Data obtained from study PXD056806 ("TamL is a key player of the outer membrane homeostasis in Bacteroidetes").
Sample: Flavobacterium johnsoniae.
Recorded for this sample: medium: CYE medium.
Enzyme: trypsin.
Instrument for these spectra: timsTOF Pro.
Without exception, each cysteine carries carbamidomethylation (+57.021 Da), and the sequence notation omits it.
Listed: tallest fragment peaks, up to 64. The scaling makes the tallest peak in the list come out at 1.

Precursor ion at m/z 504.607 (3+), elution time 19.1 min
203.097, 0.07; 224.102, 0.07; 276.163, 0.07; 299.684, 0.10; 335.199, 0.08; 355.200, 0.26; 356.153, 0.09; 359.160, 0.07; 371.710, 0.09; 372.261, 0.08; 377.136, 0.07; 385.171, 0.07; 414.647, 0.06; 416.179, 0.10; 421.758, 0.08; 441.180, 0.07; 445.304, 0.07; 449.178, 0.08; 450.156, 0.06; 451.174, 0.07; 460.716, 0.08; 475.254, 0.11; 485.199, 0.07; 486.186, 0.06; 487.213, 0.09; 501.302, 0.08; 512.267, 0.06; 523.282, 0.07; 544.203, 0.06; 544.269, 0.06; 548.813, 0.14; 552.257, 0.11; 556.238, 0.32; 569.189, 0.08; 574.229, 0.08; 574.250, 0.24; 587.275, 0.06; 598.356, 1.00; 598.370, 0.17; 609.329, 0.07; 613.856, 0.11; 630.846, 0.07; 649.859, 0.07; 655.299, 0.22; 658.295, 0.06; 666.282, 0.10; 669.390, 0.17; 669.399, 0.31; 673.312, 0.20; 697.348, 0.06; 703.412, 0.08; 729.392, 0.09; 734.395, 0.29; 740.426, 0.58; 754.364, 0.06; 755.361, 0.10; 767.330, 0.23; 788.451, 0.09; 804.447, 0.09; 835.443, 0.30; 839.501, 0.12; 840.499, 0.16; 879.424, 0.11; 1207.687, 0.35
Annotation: y5++ at 299.684, y6++ at 335.199, internal PEK at 355.200, y3+ at 372.261, b4+ at 416.179, b5-H2O+ at 485.199, b5-NH3+ at 486.186, y4+ at 501.302, y11++ at 548.813, b6-H2O+ at 556.238, b6+ at 574.250, y5+ at 598.356, b7-H2O+ at 655.299, y6+ at 669.390, b7+ at 673.312, y7+ at 740.426, b8-H2O+ at 754.364, b8-NH3+ at 755.361, y8+ at 839.501, y12-H2O+ at 1207.687
Candidate: QSAESAVVAAPEKPK (almost certain)
Modified residues: none
Elemental formula: C65H110N18O23
Matched intensity: 49%
Neutral mass: 1510.799 Da